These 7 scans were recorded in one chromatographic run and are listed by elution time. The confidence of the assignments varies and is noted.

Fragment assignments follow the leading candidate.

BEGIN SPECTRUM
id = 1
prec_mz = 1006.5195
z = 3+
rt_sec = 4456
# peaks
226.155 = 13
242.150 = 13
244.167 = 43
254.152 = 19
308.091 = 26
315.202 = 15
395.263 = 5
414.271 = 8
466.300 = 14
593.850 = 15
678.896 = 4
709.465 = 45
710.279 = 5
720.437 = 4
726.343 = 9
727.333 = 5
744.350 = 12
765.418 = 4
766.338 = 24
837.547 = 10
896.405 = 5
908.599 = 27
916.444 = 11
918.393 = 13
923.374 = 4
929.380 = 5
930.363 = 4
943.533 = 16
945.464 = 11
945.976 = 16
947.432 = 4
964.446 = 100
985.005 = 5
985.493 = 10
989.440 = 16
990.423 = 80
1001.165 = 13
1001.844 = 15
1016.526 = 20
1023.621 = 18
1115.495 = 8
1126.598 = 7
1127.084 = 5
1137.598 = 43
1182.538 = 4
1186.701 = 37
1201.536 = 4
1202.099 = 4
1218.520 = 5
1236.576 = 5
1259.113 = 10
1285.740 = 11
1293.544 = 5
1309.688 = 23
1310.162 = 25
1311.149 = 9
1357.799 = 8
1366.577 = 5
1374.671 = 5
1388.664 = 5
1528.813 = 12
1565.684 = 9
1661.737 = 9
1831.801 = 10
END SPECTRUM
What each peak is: y2 at 244.167, y3 at 315.202, y4 at 414.271, y7 at 709.465, y8 at 837.547, y9 at 908.599, y10 at 1023.621, y11 at 1186.701, y11^2 at 593.850, y12 at 1285.740, y13^2 at 678.896, y15 at 1528.813, y23^2 at 1126.598, y24^2 at 1202.099, y25^2 at 1259.113, b7 at 766.338, b13 at 1293.544, b17 at 1661.737, y2-H2O at 226.155, b3-H2O at 254.152, b12-H2O at 1218.520, int(PVVV) at 395.263, int(PVVVA) at 466.300
Matches:
  ASIQTNEPGTQSGPVGDAVYDAKPVVVAPK, carrying a sodium ion in place of a proton (+21.982 Da) at an undetermined site | 0.90
Protein's organism: Ixodes scapularis
Measured neutral mass: 3016.537 Da

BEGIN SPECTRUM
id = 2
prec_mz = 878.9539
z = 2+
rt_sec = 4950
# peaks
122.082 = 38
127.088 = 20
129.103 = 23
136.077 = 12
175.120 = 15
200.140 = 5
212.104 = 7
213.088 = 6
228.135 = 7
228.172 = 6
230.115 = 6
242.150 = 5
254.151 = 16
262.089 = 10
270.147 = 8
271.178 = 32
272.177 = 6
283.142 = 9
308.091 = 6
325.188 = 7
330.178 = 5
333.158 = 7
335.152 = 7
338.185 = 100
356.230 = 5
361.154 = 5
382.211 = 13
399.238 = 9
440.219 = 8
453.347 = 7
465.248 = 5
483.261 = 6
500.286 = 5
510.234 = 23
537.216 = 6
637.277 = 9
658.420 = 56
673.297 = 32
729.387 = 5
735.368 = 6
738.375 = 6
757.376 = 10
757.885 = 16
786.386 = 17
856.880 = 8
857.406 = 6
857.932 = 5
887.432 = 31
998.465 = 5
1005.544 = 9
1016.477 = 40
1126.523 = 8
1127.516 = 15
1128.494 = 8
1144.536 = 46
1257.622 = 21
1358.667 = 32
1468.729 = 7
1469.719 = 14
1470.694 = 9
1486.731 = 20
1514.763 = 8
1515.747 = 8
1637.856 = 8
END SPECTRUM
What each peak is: y1 at 175.120, y2 at 338.185, y4 at 510.234, y5 at 673.297, y6 at 786.386, y7 at 887.432, y8 at 1016.477, y9 at 1144.536, y10 at 1257.622, y11 at 1358.667, y12 at 1486.731, b2 at 271.178, b3 at 399.238, b4 at 500.286, y8-H2O at 998.465, y9-H2O at 1126.523, y9-NH3 at 1127.516, y12-H2O at 1468.729, b2-NH3 at 254.151, b3-NH3 at 382.211, b4-NH3 at 483.261, int(QT-H2O) at 212.104, int(QT) at 230.115, int(LQ) at 242.150, imm(Y) at 136.077
Matches:
  VK[Carbamyl]QTLQETLYGDYR | 0.70
  [Carbamyl]-VKQTLQETLYGDYR | 0.15
The site of the modification is ambiguous.
Measured neutral mass: 1755.893 Da

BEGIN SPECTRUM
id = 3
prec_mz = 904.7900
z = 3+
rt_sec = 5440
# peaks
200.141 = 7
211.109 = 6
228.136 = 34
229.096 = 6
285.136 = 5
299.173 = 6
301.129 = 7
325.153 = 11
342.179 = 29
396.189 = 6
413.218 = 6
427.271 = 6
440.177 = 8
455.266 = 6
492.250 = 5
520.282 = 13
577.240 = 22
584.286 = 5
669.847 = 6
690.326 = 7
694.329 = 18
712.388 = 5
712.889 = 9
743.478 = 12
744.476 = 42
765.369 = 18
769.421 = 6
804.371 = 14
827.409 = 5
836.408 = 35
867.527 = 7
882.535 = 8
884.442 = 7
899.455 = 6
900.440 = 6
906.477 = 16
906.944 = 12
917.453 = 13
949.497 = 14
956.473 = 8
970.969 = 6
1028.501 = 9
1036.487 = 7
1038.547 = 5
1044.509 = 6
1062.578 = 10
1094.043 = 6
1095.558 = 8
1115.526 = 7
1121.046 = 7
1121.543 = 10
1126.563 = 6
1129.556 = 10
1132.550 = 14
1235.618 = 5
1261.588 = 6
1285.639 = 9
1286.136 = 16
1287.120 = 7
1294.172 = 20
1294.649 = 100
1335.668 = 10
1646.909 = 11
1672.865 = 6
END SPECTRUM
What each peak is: y4 at 440.177, y5 at 577.240, y6 at 690.326, y7 at 804.371, y8 at 917.453, y10 at 1132.550, y11 at 1261.588, y17^2 at 970.969, y18^2 at 1044.509, y19^2 at 1094.043, y20^2 at 1129.556, b2 at 228.136, b3 at 342.179, b4 at 455.266, b9 at 1038.547, b10 at 1095.558, b12^2 at 669.847, y8-H2O at 899.455, y8-NH3 at 900.440, y10-NH3 at 1115.526, y20-NH3^2 at 1121.046, b2-NH3 at 211.109, b3-NH3 at 325.153, a2 at 200.141, a4 at 427.271, int(NLA) at 299.173, int(NNLA) at 413.218, y20-NH3^2 M+1 at 1121.543
Matches:
  LNNLAVFHEGKDIESQLNLHYGSN | 0.99
Mass error: +6.6 ppm
Intensity explained: 36%
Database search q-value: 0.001
Measured neutral mass: 2711.348 Da
Specificity: one end was not made by the enzyme

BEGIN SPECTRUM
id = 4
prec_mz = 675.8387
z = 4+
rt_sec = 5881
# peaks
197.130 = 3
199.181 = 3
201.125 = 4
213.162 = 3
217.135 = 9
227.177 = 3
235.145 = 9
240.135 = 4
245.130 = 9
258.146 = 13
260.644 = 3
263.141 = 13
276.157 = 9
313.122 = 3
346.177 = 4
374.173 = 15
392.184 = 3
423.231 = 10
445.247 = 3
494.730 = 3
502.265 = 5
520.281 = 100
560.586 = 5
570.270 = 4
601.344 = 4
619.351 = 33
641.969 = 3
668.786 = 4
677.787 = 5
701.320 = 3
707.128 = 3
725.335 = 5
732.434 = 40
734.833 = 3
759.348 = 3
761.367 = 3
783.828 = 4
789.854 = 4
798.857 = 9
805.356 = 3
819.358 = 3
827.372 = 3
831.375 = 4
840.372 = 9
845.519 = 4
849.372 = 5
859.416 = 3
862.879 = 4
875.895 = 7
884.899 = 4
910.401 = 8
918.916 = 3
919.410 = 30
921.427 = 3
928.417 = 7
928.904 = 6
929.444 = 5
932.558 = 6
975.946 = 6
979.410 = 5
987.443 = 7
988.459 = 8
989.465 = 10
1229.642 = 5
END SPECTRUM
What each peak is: y2 at 276.157, y3 at 423.231, y4 at 520.281, y4^2 at 260.644, y5 at 619.351, y6 at 732.434, y7 at 845.519, y8 at 932.558, b5 at 570.270, b8 at 979.410, b11^2 at 677.787, b13^2 at 798.857, b14^2 at 849.372, b15^2 at 884.899, b16^2 at 928.417, y4-H2O at 502.265, y5-H2O at 601.344, b11-H2O^2 at 668.786, b12-H2O^2 at 725.335, b13-H2O^2 at 789.854, b14-H2O^2 at 840.372, b15-H2O^2 at 875.895, b16-H2O^2 at 919.410, b17-H2O^2 at 975.946, a2 at 201.125, a3 at 258.146, int(VP) at 197.130, int(IL-CO) at 199.181, int(LV) at 213.162, int(PF-CO) at 217.135, int(IL) at 227.177, int(PF) at 245.130, int(PFE) at 374.173
Matches:
  IN[Deamidated]GHFM[Oxidation]FDHHTIETASILVPFEK | 0.80
  IN[Deamidated]GHFMFDH[Oxidation]HTIETASILVPFEK | 0.05
  IN[Deamidated]GHFMFDHH[Oxidation]TIETASILVPFEK | 0.05
The site of the modification is ambiguous.
Measured neutral mass: 2699.326 Da

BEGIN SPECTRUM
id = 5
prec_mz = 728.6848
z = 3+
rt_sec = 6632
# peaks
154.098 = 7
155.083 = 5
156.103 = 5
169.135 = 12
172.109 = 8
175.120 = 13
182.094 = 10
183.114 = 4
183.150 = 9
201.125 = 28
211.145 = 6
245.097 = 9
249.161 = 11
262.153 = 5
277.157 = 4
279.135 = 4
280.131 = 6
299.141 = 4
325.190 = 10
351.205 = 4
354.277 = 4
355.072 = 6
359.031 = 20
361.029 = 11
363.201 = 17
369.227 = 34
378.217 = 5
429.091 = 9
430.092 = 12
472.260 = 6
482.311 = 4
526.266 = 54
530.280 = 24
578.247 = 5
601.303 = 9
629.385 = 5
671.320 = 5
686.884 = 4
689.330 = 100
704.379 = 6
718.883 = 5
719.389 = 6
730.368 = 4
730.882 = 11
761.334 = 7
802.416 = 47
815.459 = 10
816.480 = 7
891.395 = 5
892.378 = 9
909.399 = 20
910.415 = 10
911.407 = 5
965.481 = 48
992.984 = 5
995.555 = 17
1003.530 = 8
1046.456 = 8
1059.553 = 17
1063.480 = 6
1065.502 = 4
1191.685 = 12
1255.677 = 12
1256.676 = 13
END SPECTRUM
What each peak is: y1 at 175.120, y2 at 262.153, y3 at 363.201, y4 at 526.266, y5 at 689.330, y6 at 802.416, y7 at 965.481, y5-H2O at 671.320, int(PLN) at 325.190, int(PLNF) at 472.260, int(PLNFE) at 601.303, int(PLNFEC[Carbamidomethyl]) at 761.334
Matches:
  GVPLNFEC[Carbamidomethyl]MK[Carbamyl]YLYYTSR | 0.80
  [Carbamyl]-GVPLNFEC[Carbamidomethyl]MKYLYYTSR | 0.10
The site of the modification is ambiguous.
Measured neutral mass: 2183.033 Da

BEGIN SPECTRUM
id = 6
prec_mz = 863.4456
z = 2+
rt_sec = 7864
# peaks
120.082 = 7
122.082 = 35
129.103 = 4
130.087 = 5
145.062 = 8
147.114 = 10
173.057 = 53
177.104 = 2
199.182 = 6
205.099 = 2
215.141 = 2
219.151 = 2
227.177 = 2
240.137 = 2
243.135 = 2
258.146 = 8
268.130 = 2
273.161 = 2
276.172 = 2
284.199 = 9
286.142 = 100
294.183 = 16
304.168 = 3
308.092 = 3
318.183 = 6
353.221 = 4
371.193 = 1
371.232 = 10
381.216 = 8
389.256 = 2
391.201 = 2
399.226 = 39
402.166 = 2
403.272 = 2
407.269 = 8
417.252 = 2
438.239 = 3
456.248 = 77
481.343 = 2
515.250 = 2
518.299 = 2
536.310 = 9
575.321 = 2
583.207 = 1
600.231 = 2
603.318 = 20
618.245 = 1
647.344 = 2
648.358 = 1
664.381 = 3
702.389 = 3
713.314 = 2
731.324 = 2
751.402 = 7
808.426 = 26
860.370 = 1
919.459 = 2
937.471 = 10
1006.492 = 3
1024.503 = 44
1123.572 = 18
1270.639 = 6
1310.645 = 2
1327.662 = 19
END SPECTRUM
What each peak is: y1 at 147.114, y2 at 294.183, y3 at 407.269, y4 at 536.310, y6 at 751.402, y7 at 808.426, y8 at 937.471, y9 at 1024.503, y10 at 1123.572, y11 at 1270.639, y12 at 1327.662, b1 at 173.057, b2 at 286.142, b3 at 399.226, b4 at 456.248, b5 at 603.318, b6 at 702.389, y1-H2O at 129.103, y1-NH3 at 130.087, y2-H2O at 276.172, y3-H2O at 389.256, y4-H2O at 518.299, y5-NH3 at 647.344, y8-H2O at 919.459, y9-H2O at 1006.492, y12-NH3 at 1310.645, b2-H2O at 268.130, b3-H2O at 381.216, b4-H2O at 438.239, a1 at 145.062, a2 at 258.146, a3 at 371.232, a5 at 575.321, int(GF-CO) at 177.104, int(LI-CO) at 199.182, int(GF) at 205.099, int(EL-CO) at 215.141, int(LI) at 227.177, int(EL) at 243.135, int(LIG) at 284.199, int(GFV) at 304.168, int(IGF) at 318.183, int(QEL) at 371.193, int(GFVS) at 391.201, int(EGSQ) at 402.166, int(IGFV) at 417.252, imm(F) at 120.082
Matches:
  [Carbamyl]-ELIGFVSEGSQELFK | 0.90
Mass error: +8.4 ppm
Intensity explained: 90%
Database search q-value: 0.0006
Protein's organism: Ixodes scapularis
Measured neutral mass: 1724.877 Da

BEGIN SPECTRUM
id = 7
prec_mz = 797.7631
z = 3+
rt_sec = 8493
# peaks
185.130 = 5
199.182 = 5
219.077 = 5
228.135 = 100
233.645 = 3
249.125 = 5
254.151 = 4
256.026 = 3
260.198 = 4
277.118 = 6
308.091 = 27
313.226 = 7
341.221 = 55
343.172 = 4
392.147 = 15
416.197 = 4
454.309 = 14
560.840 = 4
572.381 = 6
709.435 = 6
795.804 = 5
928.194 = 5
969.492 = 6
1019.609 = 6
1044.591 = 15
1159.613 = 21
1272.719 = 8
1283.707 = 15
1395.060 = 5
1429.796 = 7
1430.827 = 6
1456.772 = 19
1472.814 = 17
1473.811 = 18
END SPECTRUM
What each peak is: y2 at 260.198, y5 at 572.381, y6 at 709.435, y9 at 1044.591, y10 at 1159.613, y17^2 at 969.492, b2 at 228.135, b3 at 341.221, b4 at 454.309, a3 at 313.226, int(AL) at 185.130, int(TF) at 249.125
Matches:
  [Carbamyl]-LALLSAYENTLDSTFHAQLLK | 0.40
  none of these | 0.60
Measured neutral mass: 2390.267 Da

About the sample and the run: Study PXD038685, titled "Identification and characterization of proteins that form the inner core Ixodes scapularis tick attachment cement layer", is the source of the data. Species listed for the study: Ixodes scapularis and Oryctolagus cuniculus. The study identifies proteins forming the inner core layer of Ixodes scapularis attachment cement, aiming to find targets whose disruption would prevent tick feeding. Cement was isolated by laser-capture microdissection from cryosections of rabbit skin biopsies at sites where adult female ticks had been attached for 6 h or 24 h, and proteins were identified by LC-MS/MS, with unfed tick mouthparts used for comparison. Experimental condition: extract: urea protein extract, trypsin digest. Digestion of the proteins employed trypsin. The peptides were measured on Q Exactive HF.